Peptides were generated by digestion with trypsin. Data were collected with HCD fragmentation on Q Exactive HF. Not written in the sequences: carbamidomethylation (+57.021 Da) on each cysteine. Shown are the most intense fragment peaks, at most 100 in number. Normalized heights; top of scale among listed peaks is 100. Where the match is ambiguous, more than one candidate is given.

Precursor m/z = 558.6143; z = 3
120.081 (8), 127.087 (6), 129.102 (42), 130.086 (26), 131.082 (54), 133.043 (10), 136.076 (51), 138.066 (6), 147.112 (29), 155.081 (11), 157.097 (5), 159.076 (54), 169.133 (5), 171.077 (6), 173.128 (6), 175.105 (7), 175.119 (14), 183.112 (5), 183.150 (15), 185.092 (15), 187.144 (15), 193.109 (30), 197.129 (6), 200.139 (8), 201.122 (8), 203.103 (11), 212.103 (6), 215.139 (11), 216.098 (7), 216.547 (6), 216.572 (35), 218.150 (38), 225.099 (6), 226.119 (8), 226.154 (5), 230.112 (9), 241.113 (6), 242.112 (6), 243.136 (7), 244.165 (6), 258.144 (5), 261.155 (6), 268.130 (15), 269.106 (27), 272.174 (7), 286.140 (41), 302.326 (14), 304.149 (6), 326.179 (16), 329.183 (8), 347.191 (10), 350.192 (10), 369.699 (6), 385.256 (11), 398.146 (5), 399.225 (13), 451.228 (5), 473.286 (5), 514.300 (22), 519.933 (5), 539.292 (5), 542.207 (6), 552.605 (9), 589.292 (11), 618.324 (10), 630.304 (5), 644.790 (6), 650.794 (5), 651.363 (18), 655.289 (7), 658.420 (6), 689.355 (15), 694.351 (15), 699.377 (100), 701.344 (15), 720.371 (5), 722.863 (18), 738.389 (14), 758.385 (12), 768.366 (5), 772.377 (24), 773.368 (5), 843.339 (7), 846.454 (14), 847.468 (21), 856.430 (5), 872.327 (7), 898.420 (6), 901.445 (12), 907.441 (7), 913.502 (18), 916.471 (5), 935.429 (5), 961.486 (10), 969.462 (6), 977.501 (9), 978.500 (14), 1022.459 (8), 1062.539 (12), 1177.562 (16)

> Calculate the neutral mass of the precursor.
Neutral mass: 1672.821 Da; formula: (m/z − 1.00728) × 3.

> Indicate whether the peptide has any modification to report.
Nope.

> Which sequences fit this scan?
SAAGPIDTSEELREAK
Probability: 0.98

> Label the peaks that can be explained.
147.112 y1 +K
218.150 y2 +A
347.191 y3 +E
961.486 y8
1062.539 y9 +T
1177.562 y10 +D
589.292 y10(2+)
694.351 y12(2+) +PI
722.863 y13(2+) +G
758.385 y14(2+) +A
159.076 b2 +SA
230.112 b3 +A
129.102 y1-H2O
130.086 y1-NH3
200.139 y2-H2O
201.122 y2-NH3
329.183 y3-H2O
212.103 b3-H2O
131.082 a2
552.605 prec-H2O(3+)
226.119 int. AGP
Further peaks fit a co-eluting peptide: HMGTDLLEAK [z=2] - b2 269.106, b6 655.289, b7 768.366, y8 846.454, y9 977.501